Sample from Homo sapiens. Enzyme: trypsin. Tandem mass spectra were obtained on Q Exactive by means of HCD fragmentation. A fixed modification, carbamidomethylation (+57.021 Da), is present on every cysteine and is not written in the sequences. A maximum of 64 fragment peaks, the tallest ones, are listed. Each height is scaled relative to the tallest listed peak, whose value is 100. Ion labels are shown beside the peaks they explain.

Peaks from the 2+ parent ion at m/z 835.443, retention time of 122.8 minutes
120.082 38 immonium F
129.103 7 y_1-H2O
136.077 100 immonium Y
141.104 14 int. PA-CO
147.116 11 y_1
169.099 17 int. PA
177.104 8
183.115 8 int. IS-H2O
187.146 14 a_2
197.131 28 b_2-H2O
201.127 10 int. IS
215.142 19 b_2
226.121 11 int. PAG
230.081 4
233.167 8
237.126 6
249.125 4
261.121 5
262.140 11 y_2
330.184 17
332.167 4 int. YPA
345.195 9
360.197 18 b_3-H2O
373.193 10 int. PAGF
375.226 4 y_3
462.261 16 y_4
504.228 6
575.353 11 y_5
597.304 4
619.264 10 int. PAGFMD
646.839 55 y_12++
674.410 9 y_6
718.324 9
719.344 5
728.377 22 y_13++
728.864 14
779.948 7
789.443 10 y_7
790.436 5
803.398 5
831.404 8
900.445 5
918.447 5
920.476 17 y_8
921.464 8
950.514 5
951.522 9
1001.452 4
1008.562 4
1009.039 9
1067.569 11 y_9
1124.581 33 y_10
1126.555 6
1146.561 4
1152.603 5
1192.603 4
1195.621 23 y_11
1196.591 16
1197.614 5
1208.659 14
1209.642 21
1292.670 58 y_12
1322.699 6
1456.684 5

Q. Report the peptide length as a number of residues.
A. Length: 15 residues.

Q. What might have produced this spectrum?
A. ITYPAGFMDVISIDK
Reliability: 99%

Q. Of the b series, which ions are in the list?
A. b2.

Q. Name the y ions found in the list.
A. y1, y2, y3, y4, y5, y6, y7, y8, y9, y10, y11, y12 and y13.

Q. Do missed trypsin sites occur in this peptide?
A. No.